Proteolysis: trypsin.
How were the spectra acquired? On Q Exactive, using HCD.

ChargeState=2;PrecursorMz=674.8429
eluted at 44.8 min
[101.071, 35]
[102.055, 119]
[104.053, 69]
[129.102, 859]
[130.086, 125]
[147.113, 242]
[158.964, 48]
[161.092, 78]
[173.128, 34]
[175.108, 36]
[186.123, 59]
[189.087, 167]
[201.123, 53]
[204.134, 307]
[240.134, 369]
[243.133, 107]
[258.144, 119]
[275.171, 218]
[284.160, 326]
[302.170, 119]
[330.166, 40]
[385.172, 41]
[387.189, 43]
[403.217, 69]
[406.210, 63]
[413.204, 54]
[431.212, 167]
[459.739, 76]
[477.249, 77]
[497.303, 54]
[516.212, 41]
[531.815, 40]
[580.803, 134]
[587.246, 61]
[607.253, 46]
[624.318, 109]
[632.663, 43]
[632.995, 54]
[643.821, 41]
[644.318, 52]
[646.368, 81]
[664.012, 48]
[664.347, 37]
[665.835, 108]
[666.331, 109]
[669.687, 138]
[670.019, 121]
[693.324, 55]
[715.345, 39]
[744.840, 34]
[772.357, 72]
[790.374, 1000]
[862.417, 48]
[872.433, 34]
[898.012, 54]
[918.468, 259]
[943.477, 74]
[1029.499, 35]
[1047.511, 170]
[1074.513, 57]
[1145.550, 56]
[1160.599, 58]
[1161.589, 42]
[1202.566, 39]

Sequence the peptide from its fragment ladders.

The precursor at m/z 674.8429, charge 2+, has a neutral mass of 1347.671 Da.

y series, C-terminal end first, starting from the mass of water plus a proton (19.018):
y1 147.113: +128.095 = K
y2 204.134: +57.021 = G
y3 275.171: +71.037 = A
y4 406.210: +131.039 = M
y5 477.249: +71.039 = A
y7 693.324: +216.075 = a gap consistent with C + L/I, or D + T, or E + S
y8 790.374: +97.050 = P
y9 918.468: +128.094 = K
y10 1047.511: +129.043 = E
y11 1160.599: +113.088 = L/I
MH+ exceeds the last y ion by 188.08, corresponding to a gap consistent with G + M, or S + T

b fragments, read from the N-terminus, starting with one proton (1.007):
b2 189.087: +188.080 = a gap consistent with G + M, or S + T
b3 302.170: +113.083 = L/I
b4 431.212: +129.042 = E
b? 872.433: +441.221 = a gap, not read here
b? 943.477: +71.044 = A
b? 1074.513: +131.036 = M
b? 1145.550: +71.037 = A
b? 1202.566: +57.016 = G
From: last b ion; to: whole peptide (MH+ - H2O); difference: 128.10 = K

Result: <gap 188.080>LEKP<gap 216.075>AMAGK, incomplete where a mass is shown. Any L could be I.

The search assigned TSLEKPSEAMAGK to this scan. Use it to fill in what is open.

188.080 = TS (calculated 188.080)
216.075 = SE (calculated 216.075)
Its calculated mass is 1347.670 Da, and the precursor gives 1347.671.

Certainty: very high, 99%
Peak annotations: 147.113 (y1) | 204.134 (y2) | 275.171 (y3) | 406.210 (y4) | 477.249 (y5) | 693.324 (y7) | 790.374 (y8) | 918.468 (y9) | 459.739 (y9^2) | 1047.511 (y10) | 1160.599 (y11) | 580.803 (y11^2) | 624.318 (y12^2) | 189.087 (b2) | 302.170 (b3) | 431.212 (b4) | 872.433 (b8) | 943.477 (b9) | 1074.513 (b10) | 1145.550 (b11) | 1202.566 (b12) | 129.102 (y1-H2O) | 130.086 (y1-NH3) | 186.123 (y2-H2O) | 258.144 (y3-NH3) | 772.357 (y8-H2O) | 1029.499 (y10-H2O) | 284.160 (b3-H2O) | 413.204 (b4-H2O) | 161.092 (a2) | 403.217 (a4) | 665.835 (precursor-H2O^2) | 666.331 (precursor-NH3^2) | 173.128 (int(SL-CO)) | 201.123 (int(SL)) | 243.133 (int(LE)) | 330.166 (int(SLE)) | 385.172 (int(PSEA)) | 516.212 (int(PSEAM)) | 587.246 (int(PSEAMA)) | 102.055 (imm(E)) | 104.053 (imm(M))